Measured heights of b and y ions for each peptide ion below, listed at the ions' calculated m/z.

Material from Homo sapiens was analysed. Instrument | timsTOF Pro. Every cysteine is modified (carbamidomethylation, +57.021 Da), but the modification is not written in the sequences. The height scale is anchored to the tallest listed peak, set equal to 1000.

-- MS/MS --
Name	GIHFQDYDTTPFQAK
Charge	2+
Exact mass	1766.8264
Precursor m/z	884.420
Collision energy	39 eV
|mass/charge|Relative|Annotation|
|---:|---:|---:|
|308.172|778|b3|
|346.208|653|y3|
|493.277|590|y4|
|583.299|340|b5|
|590.330|861|y5|
|691.377|917|y6|
|698.326|653|b6|
|792.425|486|y7|
|1070.515|396|y9|
|1077.464|1000|b9|
|1178.511|62|b10|
|1185.542|250|y10|
|1460.669|444|y12|

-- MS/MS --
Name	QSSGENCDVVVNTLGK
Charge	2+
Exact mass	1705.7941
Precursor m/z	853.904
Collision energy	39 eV
|mass/charge|Relative|Annotation|
|---:|---:|---:|
|204.134|139|y2|
|216.098|380|b2|
|303.130|187|b3|
|317.218|348|y3|
|360.151|178|b4|
|418.266|335|y4|
|489.194|369|b5|
|532.309|709|y5|
|603.237|151|b6|
|631.377|938|y6|
|730.446|1000|y7|
|763.268|159|b7|
|829.514|419|y8|
|878.294|107|b8|
|944.541|228|y9|
|977.363|234|b9|
|1076.431|151|b10|
|1104.572|283|y10|
|1175.500|135|b11|
|1218.615|255|y11|
|1289.543|61|b12|
|1347.657|150|y12|
|1390.590|127|b13|
|1404.679|114|y13|
|1491.711|114|y14|
|1503.674|50|b14|
|1578.743|157|y15|

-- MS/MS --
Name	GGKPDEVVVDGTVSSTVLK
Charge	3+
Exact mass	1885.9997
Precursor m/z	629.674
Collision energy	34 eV
|mass/charge|Relative|Annotation|
|---:|---:|---:|
|243.145|113|b3|
|260.197|250|y2|
|342.172|306|b7++|
|359.265|207|y3|
|391.706|210|b8++|
|446.261|198|y9++|
|455.225|214|b5|
|460.313|135|y4|
|547.345|225|y5|
|577.788|183|b12++|
|584.267|608|b6|
|634.377|1000|y6|
|683.336|997|b7|
|714.354|130|b15++|
|733.445|466|y7|
|782.404|88|b8|
|834.493|295|y8|
|881.473|176|b9|
|891.515|505|y9|
|996.500|106|b10|
|1006.542|245|y10|
|1053.521|174|b11|
|1105.610|243|y11|
|1154.569|83|b12|

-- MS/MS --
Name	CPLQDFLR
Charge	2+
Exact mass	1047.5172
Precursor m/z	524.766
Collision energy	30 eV
|mass/charge|Relative|Annotation|
|---:|---:|---:|
|435.271|640|y3|
|499.233|45|b4|
|550.298|905|y4|
|678.357|655|y5|
|791.441|1000|y6|
|888.494|370|y7|